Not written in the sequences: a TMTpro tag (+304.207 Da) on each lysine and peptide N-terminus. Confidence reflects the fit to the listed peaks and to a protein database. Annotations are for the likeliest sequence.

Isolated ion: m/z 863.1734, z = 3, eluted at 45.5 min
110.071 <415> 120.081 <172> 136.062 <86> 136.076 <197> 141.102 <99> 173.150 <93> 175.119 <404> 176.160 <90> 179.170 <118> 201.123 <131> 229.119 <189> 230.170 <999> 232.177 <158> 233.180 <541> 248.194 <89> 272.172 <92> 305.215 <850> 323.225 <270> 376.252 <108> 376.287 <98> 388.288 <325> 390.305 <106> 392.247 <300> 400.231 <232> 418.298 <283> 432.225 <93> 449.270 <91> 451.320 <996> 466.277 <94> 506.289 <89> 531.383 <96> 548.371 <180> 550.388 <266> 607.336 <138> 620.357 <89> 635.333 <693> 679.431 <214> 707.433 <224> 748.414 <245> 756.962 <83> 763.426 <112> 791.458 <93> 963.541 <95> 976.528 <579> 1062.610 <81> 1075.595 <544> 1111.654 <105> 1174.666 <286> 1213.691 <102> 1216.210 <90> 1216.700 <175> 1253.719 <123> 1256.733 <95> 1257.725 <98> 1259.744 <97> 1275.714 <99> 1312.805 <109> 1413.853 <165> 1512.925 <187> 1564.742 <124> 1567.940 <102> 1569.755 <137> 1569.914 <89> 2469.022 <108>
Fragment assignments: 305.215 [tag ion], 392.247 [b1], 449.270 [b2], 451.320 [y1], 506.289 [b3], 550.388 [y2], 607.336 [a4], 635.333 [b4], 679.431 [y3], 707.433 [y7 2+], 748.414 [b5], 756.962 [y8 2+], 763.426 [int SNKE], 976.528 [b7], 1075.595 [b8], 1174.666 [b9], 1275.714 [b10], 1312.805 [y6], 1413.853 [y7], 1512.925 [y8]
Candidate peptides:
#1 SGGELDIVVTSNKEVK (prob. 99%)
Modified residues: only the fixed ones; Chemical formula: C95[13C]21H198N22[15N]6O36; Calculated mass: 2586.5050 Da; Precursor mass error: -2.6 ppm; Share of listed intensity explained: 45%; Protein match: Protein PRRC1 (PRRC1, Q96M27); Protein's organism: Homo sapiens; Order not fixed by the main ion series: D6-I7, S11-K13

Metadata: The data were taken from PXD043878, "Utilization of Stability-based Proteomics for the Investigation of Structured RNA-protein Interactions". The sample originates from Homo sapiens. Sample conditions: strain: LNCaP; material: nuclear lysate. Protease for the digest: trypsin. Spectra from Orbitrap Exploris 480, fragmentation method HCD.